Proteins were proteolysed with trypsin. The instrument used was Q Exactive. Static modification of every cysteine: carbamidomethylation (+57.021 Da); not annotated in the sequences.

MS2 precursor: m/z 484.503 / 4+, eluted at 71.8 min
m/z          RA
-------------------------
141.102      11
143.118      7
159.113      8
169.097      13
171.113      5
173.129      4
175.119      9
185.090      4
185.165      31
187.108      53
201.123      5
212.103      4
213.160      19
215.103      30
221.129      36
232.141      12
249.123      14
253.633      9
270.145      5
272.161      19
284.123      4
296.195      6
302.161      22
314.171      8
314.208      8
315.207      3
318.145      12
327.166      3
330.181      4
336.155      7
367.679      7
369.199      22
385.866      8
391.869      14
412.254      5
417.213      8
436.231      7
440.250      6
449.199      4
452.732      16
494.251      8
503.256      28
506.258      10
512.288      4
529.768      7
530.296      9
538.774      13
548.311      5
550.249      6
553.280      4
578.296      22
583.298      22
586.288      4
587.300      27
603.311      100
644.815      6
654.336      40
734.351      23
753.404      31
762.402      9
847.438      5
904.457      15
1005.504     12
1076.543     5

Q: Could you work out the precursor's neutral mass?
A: Applying (m/z − 1.00728) × 4 yields 1933.983 Da.

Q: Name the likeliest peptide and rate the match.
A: {"IVTFSVDPATGLMPHHGR": "near certain, 99%"}

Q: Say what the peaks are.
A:
y1	175.119
y2	232.141
y3	369.199
y4	506.258
y4²⁺	253.633
y5	603.311
y5²⁺	302.161
y6	734.351
y6²⁺	367.679
y7	847.438
y8	904.457
y8²⁺	452.732
y9	1005.504
y9²⁺	503.256
y10	1076.543
y10²⁺	538.774
y11²⁺	587.300
y11³⁺	391.869
y12²⁺	644.815
b2	213.160
b3	314.208
b5	548.311
b7	762.402
y5-NH3	586.288
y9-H2O²⁺	494.251
y10-H2O²⁺	529.768
y11-H2O²⁺	578.296
b3-H2O	296.195
b5-H2O	530.296
a2	185.165
internal PA-CO	141.102
internal GL-CO	143.118
internal SV-CO	159.113
internal PA	169.097
internal GL	171.113
internal VT-CO	173.129
internal SV	187.108
internal VT	201.123
internal TF-CO	221.129
internal TF	249.123
internal PAT	270.145
internal TGL	272.161
internal DPA	284.123
internal TFS-H2O	318.145
internal PATG	327.166
internal TFS	336.155
internal PATGL	440.250
Another precursor seems to contribute: DVVAFFNR (2+), giving b2 215.103, b3 314.171, y3 436.231, y4 583.298, y5 654.336, y6 753.404